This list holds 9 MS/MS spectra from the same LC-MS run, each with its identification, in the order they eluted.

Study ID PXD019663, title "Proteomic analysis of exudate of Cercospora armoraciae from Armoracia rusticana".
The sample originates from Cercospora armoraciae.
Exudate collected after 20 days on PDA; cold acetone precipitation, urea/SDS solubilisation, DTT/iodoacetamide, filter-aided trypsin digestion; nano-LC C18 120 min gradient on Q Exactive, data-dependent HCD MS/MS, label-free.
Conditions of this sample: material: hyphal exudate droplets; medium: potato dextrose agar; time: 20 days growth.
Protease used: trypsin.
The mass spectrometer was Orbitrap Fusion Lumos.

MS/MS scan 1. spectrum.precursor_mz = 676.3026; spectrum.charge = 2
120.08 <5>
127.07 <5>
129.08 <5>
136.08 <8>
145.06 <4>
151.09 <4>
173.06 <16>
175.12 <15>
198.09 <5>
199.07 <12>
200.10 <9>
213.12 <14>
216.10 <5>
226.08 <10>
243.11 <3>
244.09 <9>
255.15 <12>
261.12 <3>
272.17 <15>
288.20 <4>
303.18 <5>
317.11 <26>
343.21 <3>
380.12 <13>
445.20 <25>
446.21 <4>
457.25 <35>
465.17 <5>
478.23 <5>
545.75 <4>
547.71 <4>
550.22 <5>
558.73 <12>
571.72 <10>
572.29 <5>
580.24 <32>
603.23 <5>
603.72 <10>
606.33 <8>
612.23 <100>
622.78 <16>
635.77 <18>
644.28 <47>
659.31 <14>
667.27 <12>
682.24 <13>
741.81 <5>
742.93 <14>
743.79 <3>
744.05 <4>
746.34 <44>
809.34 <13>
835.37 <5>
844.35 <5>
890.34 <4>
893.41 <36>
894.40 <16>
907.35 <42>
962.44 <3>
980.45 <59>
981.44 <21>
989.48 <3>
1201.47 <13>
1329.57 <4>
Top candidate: N[Deamidated]GAQSFSSDNAPR
Confidence: 90%
Formula: C54H82N18O23
Intensity explained: 36%
What each peak is: y1 +R = 175.12, y2 +P = 272.17, y3 +A = 343.21, y4 +N = 457.25, y5 +D = 572.29, y6 +S = 659.31, y7 +S = 746.34, y8 +F = 893.41, y9 +S = 980.45, b2 +N[Deamidated]G = 173.06, b3 +A = 244.09, y2-NH3 = 255.15, y9-H2O = 962.44, y10-H2O²⁺ = 545.75, b3-H2O = 226.08, a2 = 145.06, a3 = 216.10, int SDN = 317.11, imm. F = 120.08

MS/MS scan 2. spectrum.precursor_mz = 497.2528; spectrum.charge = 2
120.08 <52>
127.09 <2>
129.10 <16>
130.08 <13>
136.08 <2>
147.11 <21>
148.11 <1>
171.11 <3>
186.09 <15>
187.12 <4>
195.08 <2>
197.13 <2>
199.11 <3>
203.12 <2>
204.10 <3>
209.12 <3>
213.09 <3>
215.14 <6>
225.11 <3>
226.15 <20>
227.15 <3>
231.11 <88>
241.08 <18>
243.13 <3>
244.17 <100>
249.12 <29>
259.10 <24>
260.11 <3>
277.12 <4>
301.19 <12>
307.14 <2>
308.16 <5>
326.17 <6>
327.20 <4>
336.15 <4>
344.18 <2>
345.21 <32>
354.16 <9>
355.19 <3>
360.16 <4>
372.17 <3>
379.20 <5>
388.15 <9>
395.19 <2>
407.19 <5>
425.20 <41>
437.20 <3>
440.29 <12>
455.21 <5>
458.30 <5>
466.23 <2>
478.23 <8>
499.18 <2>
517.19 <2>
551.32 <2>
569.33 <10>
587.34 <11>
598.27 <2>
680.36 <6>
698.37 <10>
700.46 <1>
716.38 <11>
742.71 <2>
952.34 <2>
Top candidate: EFEELTPK as its M+1 isotope
Confidence: 99%
Formula: C45H69N9O16
Intensity explained: 55%
What each peak is: y1 +K = 147.11, y2 +P = 244.17, y3 +T = 345.21, y4 +L = 458.30, y5 +E = 587.34, y6 +E = 716.38, b2 +EF = 277.12, y1-H2O = 129.10, y2-H2O = 226.15, y4-H2O = 440.29, y5-H2O = 569.33, y6-H2O = 698.37, b3-H2O = 388.15, b4-H2O = 517.19, a2 = 249.12, int TP-CO = 171.11, int LT-H2O = 197.13, int TP = 199.11, int LT = 215.14, int EL = 243.13, int ELT-H2O = 326.17, int ELT = 344.18, int EEL-H2O = 354.16, int EEL = 372.17, imm. F = 120.08

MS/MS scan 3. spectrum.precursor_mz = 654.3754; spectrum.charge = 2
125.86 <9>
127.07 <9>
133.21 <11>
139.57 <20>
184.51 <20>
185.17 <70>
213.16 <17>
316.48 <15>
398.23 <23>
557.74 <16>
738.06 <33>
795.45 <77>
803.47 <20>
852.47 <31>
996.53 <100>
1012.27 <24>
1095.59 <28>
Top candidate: VIVGSGPGGGPLAAR
Confidence: 90%
Formula: C57H98N18O17
Intensity explained: 66%
What each peak is: y9 = 795.45, y9²⁺ = 398.23, y10 +G = 852.47, y12 +GS = 996.53, y13 +V = 1095.59, b2 +VI = 213.16, a2 = 185.17

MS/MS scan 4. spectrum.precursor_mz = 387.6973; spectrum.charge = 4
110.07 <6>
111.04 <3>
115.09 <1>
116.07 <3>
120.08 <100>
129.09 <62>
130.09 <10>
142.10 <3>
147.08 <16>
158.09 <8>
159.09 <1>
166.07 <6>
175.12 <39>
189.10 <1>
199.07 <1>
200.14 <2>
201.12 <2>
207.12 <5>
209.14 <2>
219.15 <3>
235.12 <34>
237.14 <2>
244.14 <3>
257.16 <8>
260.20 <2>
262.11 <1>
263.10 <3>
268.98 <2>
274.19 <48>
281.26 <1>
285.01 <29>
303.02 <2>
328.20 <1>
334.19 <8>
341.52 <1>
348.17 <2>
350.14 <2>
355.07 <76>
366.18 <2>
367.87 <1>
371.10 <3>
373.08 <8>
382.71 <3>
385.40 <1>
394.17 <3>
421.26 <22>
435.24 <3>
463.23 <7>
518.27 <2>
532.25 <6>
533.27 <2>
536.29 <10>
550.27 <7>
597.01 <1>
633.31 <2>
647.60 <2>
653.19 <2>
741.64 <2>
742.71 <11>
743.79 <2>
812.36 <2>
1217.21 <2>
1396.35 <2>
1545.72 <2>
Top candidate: AKPHVESFDDFVR as its M+1 isotope
Confidence: 90%
Formula: C70H103N19O21
Intensity explained: 51%
What each peak is: y1 +R = 175.12, y2 +V = 274.19, y3 +F = 421.26, y4 +D = 536.29, b2 +AK = 200.14, y1-NH3 = 158.09, y2-NH3 = 257.16, y4-H2O = 518.27, y5-H2O = 633.31, int HV-CO = 209.14, int PH = 235.12, int HV = 237.14, int FD = 263.10, int PHV = 334.19, int SFD = 350.14, int PHVE = 463.23, int PHVES = 550.27, imm. H = 110.07, imm. F = 120.08

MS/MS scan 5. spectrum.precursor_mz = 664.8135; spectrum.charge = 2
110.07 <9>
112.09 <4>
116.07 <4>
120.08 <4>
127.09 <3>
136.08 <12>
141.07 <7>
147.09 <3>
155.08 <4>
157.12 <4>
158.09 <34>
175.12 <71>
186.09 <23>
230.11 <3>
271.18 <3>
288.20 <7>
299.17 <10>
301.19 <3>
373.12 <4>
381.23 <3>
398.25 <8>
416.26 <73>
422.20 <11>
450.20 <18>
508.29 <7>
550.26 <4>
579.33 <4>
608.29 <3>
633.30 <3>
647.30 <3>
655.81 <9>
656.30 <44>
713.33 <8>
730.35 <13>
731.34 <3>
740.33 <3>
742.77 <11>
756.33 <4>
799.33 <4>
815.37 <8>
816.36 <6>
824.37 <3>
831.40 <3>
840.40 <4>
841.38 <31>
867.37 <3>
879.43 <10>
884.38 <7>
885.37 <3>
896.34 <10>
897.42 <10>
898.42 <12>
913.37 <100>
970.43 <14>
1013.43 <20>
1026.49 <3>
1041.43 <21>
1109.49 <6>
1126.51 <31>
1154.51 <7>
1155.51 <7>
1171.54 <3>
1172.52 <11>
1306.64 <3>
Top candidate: NAIEQYGDQLR and a sodium ion in place of a proton (+21.982 Da), position not fixed by the fragments
Confidence: 90%
What each peak is: y1 +R = 175.12, y2 +L = 288.20, y3 +Q = 416.26, y7 = 879.43, b2 +NA = 186.09, b3 +I = 299.17, b4 +E[Cation:Na] = 450.20, b8 = 913.37, b9 +Q = 1041.43, b10 +L = 1154.51, y3-H2O = 398.25, y8-NH3 = 1013.43, y9-NH3 = 1126.51, b8-NH3 = 896.34, a2 = 158.09, a3 = 271.18, a4 = 422.20, a8 = 885.37, precursor-H2O²⁺ = 655.81, precursor-NH3²⁺ = 656.30, imm. R-NH3 = 112.09, imm. Y = 136.08, b10+i = 1155.51

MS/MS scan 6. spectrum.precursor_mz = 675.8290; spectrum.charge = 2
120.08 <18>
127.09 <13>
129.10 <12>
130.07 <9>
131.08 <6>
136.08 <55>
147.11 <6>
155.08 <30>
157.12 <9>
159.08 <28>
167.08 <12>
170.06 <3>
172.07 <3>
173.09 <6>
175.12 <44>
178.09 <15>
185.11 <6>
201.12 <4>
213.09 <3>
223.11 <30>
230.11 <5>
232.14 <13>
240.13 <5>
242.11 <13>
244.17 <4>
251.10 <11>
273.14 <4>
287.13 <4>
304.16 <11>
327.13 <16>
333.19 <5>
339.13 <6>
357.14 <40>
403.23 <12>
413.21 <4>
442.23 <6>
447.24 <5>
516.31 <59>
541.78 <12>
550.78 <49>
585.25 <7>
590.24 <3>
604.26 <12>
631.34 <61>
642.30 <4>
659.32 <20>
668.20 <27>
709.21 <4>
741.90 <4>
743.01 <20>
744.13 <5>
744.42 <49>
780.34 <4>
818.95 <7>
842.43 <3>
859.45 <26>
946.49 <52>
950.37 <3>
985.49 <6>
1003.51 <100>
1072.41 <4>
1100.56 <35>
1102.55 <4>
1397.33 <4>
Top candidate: YSPGSDIDLVER
Confidence: 99%
Formula: C58H91N15O22
Intensity explained: 68%
What each peak is: y1 +R = 175.12, y2 +E = 304.16, y3 +V = 403.23, y4 +L = 516.31, y5 +D = 631.34, y6 +I = 744.42, y7 +D = 859.45, y8 +S = 946.49, y9 +G = 1003.51, y10 +P = 1100.56, y10²⁺ = 550.78, b2 +YS = 251.10, y2-NH3 = 287.13, y7-NH3 = 842.43, y9-H2O = 985.49, y10-H2O²⁺ = 541.78, a2 = 223.11, int PG-CO = 127.09, int PG = 155.08, int SPG = 242.11, int PGSD = 357.14, int PGSDID = 585.25, imm. Y = 136.08

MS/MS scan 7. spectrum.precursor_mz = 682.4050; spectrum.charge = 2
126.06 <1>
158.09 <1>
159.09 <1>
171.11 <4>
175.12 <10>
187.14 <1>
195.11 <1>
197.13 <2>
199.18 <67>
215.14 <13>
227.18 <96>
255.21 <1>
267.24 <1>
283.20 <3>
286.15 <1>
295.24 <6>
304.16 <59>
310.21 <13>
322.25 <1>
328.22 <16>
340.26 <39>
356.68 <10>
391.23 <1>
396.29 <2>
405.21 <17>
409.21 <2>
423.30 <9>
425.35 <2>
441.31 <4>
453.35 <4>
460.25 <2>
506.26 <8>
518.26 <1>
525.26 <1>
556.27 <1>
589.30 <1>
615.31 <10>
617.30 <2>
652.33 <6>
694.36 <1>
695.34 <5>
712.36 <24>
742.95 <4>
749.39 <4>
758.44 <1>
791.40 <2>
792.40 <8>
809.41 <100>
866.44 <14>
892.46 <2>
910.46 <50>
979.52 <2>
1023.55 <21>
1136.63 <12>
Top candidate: IILITPPPVDER as its M+1 isotope
Confidence: 99%
Formula: C63H107N15O18
Intensity explained: 90%
What each peak is: y1 +R = 175.12, y2 +E = 304.16, y4 +VD = 518.26, y5 +P = 615.31, y6 +P = 712.36, y6²⁺ = 356.68, y7 +P = 809.41, y7²⁺ = 405.21, y8 +T = 910.46, y9 +I = 1023.55, y10 +L = 1136.63, b2 +II = 227.18, b3 +L = 340.26, b4 +I = 453.35, y1-NH3 = 158.09, y2-H2O = 286.15, y6-H2O = 694.36, y6-NH3 = 695.34, y7-H2O = 791.40, y7-NH3 = 792.40, y8-H2O = 892.46, b3-H2O = 322.25, a2 = 199.18, a4 = 425.35, int IT-CO = 187.14, int PP = 195.11, int PV = 197.13, int IT = 215.14, int LIT-H2O = 310.21, int LIT = 328.22, int PPPV = 391.23, int PPVD = 409.21, int ILIT = 441.31, int PPPVD = 506.26

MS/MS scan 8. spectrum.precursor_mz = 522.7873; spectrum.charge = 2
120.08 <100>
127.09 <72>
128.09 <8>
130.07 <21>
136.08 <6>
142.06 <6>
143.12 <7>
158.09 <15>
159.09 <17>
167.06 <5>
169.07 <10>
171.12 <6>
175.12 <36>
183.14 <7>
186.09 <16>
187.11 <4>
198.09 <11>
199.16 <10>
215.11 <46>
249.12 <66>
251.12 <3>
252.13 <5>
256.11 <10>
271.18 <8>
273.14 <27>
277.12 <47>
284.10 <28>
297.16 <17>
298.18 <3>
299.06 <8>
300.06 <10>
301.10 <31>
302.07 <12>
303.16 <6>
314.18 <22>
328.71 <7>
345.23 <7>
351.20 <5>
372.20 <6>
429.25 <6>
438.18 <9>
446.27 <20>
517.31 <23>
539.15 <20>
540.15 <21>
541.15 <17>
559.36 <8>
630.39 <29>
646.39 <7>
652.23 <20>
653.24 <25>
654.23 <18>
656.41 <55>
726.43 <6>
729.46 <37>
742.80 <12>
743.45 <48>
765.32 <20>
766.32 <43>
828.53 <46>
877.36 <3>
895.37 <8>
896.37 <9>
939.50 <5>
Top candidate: NWSPLSALR as its M+1 isotope
Confidence: 99%
Formula: C47H74N14O13
Intensity explained: 23%
What each peak is: y1 +R = 175.12, y4 +SAL = 446.27, y5 +L = 559.36, y6 +P = 656.41, y6²⁺ = 328.71, y7 +S = 743.45, y1-NH3 = 158.09, y2-NH3 = 271.18, y4-NH3 = 429.25, y7-NH3 = 726.43, b2-NH3 = 284.10, a2 = 273.14, int SPL = 298.18, imm. W = 159.09

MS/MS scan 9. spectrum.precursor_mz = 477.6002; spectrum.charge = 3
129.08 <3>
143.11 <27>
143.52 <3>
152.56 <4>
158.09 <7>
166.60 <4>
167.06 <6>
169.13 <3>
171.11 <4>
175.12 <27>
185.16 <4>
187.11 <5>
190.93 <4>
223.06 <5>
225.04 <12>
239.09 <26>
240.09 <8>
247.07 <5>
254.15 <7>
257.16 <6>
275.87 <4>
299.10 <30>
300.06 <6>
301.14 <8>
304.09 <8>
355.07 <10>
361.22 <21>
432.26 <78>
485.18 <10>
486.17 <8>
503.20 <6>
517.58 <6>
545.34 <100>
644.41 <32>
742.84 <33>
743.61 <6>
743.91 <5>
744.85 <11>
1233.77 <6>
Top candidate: AVQAGMDIVLASVR as its M+1 isotope
Confidence: 90%
Formula: C61H108N18O19S
Intensity explained: 52%
What each peak is: y1 +R = 175.12, y3 +SV = 361.22, y4 +A = 432.26, y5 +L = 545.34, y6 +V = 644.41, b2 +AV = 171.11, y1-NH3 = 158.09, y2-NH3 = 257.16, int SV = 187.11, int MD = 247.07, int GMD = 304.09